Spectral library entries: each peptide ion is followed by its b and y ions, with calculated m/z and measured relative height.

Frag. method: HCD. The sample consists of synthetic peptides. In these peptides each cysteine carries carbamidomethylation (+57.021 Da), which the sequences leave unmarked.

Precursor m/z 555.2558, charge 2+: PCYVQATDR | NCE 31
175.119 -- 15 y1+;
258.091 -- 59 b2+;
290.146 -- 2 y2+;
391.194 -- 7 y3+;
421.154 -- 24 b3+;
462.231 -- 18 y4+;
506.729 -- 7 y8++;
520.222 -- 9 b4+;
590.289 -- 36 y5+;
648.281 -- 3 b5+;
689.358 -- 46 y6+;
719.318 -- 2 b6+;
852.421 -- 100 y7+;
935.393 -- 1 b8+;
1012.452 -- 60 y8+

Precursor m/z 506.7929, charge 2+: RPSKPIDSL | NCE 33
132.102 -- 21 y1+;
219.134 -- 47 y2+;
254.161 -- 16 b2+;
283.674 -- 25 b5++;
334.161 -- 10 y3+;
340.216 -- 39 b6++;
341.193 -- 21 b3+;
397.730 -- 100 b7++;
428.742 -- 2 y8++;
441.246 -- 53 b8++;
469.288 -- 87 b4+;
544.298 -- 27 y5+;
679.425 -- 73 b6+;
759.425 -- 2 y7+;
794.452 -- 54 b7+;
856.477 -- 10 y8+;
881.484 -- 8 b8+

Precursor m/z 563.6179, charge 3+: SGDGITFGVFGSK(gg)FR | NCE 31
145.061 -- 28 b2+;
175.119 -- 8 y1+;
260.088 -- 18 b3+;
317.109 -- 18 b4+;
322.187 -- 10 y2+;
326.182 -- 6 y4++;
354.693 -- 4 y5++;
428.227 -- 35 y6++;
430.193 -- 7 b5+;
477.761 -- 2 y7++;
506.272 -- 8 y8++;
531.241 -- 4 b6+;
564.325 -- 17 y3+;
579.806 -- 11 y9++;
630.330 -- 14 y10++;
651.357 -- 23 y4+;
686.872 -- 2 y11++;
708.379 -- 94 y5+;
715.383 -- 3 y12++;
735.331 -- 11 b8+;
772.896 -- 3 y13++;
801.407 -- 2 y14++;
834.399 -- 6 b9+;
855.447 -- 100 y6+;
954.516 -- 12 y7+;
1011.537 -- 43 y8+;
1158.605 -- 8 y9+;
1259.653 -- 7 y10+

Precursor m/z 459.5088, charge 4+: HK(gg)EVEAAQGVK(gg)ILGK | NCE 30
147.113 -- 29 y1+;
204.134 -- 100 y2+;
255.127 -- 6 b3++;
317.218 -- 55 y3+;
336.724 -- 8 y5++;
369.182 -- 9 b5++;
380.204 -- 5 b2+;
386.258 -- 7 y6++;
404.701 -- 22 b6++;
414.769 -- 8 y7++;
430.302 -- 45 y4+;
440.220 -- 21 b7++;
469.244 -- 8 b11+++;
478.798 -- 9 y8++;
504.249 -- 15 b8++;
509.247 -- 12 b3+;
514.317 -- 10 y9++;
532.760 -- 14 b9++;
549.835 -- 7 y10++;
608.315 -- 13 b4+;
672.440 -- 63 y5+;
737.358 -- 17 b5+;
771.509 -- 17 y6+;
808.395 -- 16 b6+;
828.530 -- 72 y7+;
879.432 -- 12 b7+;
956.589 -- 8 y8+

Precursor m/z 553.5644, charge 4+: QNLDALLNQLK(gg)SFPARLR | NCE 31
175.119 -- 2 y1+;
243.109 -- 10 b2+;
306.701 -- 2 y5++;
356.193 -- 4 b3+;
363.549 -- 2 y8+++;
380.235 -- 2 y6++;
401.244 -- 4 y9+++;
423.751 -- 17 y7++;
443.930 -- 2 y10+++;
471.220 -- 1 b4+;
481.944 -- 9 y11+++;
519.639 -- 16 y12+++;
542.257 -- 7 b5+;
544.820 -- 41 y8++;
557.334 -- 8 y13+++;
581.013 -- 5 y14+++;
601.362 -- 44 y9++;
612.394 -- 1 y5+;
619.355 -- 5 y15+++;
655.341 -- 11 b6+;
657.050 -- 2 y16+++;
665.391 -- 41 y10++;
683.378 -- 1 b11++;
722.413 -- 100 y11++;
768.425 -- 3 b7+;
778.955 -- 49 y12++;
835.497 -- 9 y13++;
871.015 -- 5 y14++;
928.529 -- 7 y15++

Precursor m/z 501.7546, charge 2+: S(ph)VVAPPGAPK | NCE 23
147.113 -- 4 y1+;
244.166 -- 6 y2+;
267.074 -- 13 b2+;
283.668 -- 10 y6++;
319.187 -- 2 y7++;
366.142 -- 38 b3+;
368.721 -- 20 y8++;
437.180 -- 12 b4+;
469.277 -- 3 y5+;
566.330 -- 97 y6+;
637.367 -- 100 y7+;
736.435 -- 40 y8+;
759.344 -- 1 b8+

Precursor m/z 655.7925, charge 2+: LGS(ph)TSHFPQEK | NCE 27
147.113 -- 25 y1+;
276.155 -- 14 y2+;
393.201 -- 15 y6++;
487.241 -- 17 y8++;
501.267 -- 100 y4+;
570.740 -- 16 y9++;
648.335 -- 48 y5+;
785.394 -- 23 y6+;
810.318 -- 23 b7+;
872.426 -- 18 y7+;
973.474 -- 30 y8+

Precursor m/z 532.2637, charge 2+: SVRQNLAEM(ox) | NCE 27
166.053 -- 90 y1+;
187.108 -- 3 b2+;
295.096 -- 33 y2+;
343.209 -- 6 b3+;
349.701 -- 7 b6++;
366.133 -- 21 y3+;
385.219 -- 3 b7++;
449.741 -- 3 b8++;
471.267 -- 3 b4+;
479.217 -- 4 y4+;
585.310 -- 14 b5+;
698.394 -- 50 b6+;
769.432 -- 100 b7+;
877.420 -- 10 y7+;
898.474 -- 84 b8+